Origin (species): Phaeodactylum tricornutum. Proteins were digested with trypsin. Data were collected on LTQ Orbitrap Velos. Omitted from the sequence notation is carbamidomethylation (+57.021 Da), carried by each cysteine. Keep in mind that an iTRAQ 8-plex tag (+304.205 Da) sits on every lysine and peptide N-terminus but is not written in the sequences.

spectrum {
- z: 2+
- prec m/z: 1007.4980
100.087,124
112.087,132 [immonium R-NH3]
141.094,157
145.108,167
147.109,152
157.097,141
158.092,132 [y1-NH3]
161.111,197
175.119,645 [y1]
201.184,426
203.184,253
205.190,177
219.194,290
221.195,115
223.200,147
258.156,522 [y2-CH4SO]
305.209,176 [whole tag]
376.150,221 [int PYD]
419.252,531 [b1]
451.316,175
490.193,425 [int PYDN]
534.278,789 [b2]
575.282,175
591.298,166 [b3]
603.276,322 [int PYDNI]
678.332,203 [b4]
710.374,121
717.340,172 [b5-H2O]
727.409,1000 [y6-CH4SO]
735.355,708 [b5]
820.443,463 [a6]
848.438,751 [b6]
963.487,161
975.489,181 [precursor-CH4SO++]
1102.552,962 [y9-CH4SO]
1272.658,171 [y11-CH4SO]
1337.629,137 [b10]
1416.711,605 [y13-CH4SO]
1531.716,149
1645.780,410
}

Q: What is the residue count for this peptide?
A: 15 residues in total.

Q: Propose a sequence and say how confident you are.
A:
  NDGSGIPYDNILEM(+15.99)R (99%)

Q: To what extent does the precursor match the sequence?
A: Error in ppm: +1.7 (calculated m/z 1007.4963).

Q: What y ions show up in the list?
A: y1.

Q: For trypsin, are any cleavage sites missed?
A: No missed cleavages.